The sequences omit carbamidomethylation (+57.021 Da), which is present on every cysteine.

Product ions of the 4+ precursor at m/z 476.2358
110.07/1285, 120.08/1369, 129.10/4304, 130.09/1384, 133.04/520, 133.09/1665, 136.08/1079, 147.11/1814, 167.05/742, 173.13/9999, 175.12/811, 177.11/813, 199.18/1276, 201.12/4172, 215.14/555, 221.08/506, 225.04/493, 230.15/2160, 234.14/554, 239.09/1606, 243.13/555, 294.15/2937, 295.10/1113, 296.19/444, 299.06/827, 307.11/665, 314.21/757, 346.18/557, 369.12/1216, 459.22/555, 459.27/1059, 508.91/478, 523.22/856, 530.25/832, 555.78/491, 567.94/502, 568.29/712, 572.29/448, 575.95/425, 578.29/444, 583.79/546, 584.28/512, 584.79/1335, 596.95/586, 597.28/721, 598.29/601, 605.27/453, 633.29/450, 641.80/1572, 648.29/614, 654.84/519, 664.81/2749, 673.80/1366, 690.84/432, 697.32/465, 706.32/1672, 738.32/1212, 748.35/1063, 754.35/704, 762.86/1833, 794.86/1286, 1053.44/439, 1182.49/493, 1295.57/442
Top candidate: ISLLEHRLECGANDM[Oxidation]K, probability 99%
Theoretical neutral mass: 1900.9135 Da
Assigned peaks: 147.11: y1 +K, 294.15: y2 +M[Oxidation], 523.22: y4 +ND, 605.27: y10++, 673.80: y11++ +H, 738.32: y12++ +E, 794.86: y13++ +L, 530.25: y13+++, 567.94: y14+++ +L, 596.95: y15+++ +S, 201.12: b2 +IS, 314.21: b3 +L, 654.84: b11++, 129.10: y1-H2O, 130.09: y1-NH3, 230.15: y2-CH4SO, 459.22: y4-CH4SO, 641.80: y11-CH4SO++, 706.32: y12-CH4SO++, 762.86: y13-CH4SO++, 296.19: b3-H2O, 173.13: a2, 215.14: int(LE-CO), 243.13: int(LE), 110.07: H immonium, 133.04: C(cam) immonium, 597.28: y15+++ M+1

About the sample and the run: The sample originates from Homo sapiens. The sample: material: urine; clinical group: healthy; extract: protein fraction (ultrafiltration retentate, digested); fraction: fraction 7-9; method: LC-MS/MS, Q Exactive. The data were collected using HCD fragmentation.